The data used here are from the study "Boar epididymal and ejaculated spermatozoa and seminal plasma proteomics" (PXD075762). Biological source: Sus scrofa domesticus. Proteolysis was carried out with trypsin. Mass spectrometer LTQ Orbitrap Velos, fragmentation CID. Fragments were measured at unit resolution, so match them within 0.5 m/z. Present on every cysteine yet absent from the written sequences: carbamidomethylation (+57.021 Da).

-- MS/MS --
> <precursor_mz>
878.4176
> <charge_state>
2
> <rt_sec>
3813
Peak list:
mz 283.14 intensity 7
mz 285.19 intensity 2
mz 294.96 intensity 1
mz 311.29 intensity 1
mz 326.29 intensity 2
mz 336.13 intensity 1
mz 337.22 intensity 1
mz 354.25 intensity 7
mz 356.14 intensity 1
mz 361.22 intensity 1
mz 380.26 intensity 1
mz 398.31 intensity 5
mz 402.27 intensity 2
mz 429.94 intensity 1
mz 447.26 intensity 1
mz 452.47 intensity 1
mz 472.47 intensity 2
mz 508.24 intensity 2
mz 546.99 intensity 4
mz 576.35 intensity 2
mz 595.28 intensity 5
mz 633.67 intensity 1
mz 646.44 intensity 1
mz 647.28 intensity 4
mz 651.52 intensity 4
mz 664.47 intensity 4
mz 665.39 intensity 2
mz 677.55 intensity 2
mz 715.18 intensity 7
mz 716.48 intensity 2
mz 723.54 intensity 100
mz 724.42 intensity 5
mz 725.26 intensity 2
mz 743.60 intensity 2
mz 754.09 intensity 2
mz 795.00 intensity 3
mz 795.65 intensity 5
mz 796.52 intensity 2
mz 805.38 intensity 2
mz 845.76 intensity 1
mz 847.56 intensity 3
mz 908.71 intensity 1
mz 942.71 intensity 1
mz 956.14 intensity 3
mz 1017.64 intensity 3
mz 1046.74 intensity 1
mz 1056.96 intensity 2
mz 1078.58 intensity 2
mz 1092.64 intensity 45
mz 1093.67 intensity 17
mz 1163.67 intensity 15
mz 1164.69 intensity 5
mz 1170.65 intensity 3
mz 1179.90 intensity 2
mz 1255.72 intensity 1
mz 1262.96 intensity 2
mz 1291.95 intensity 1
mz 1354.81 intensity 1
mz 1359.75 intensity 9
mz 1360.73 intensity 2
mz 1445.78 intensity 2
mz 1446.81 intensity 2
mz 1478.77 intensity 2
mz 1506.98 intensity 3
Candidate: FYPGQAPSLAESFADR, probability 99%
Modifications: none | Formula: C80H114N20O25 | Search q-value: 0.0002 | Protein match: Mitochondrial chaperone BCS1 (BCS1L, A0A287AKM3) | Species: Sus scrofa
Peak labels: 283.14 (a2); 546.99 (y10²⁺); 576.35 (b5-NH3); 595.28 (y5); 647.28 (b6-NH3); 664.47 (b6); 665.39 (b6 isotope); 723.54 (y14²⁺); 795.65 (y7); 796.52 (y7 isotope); 1092.64 (y10); 1093.67 (y10 isotope); 1163.67 (y11); 1164.69 (y11 isotope)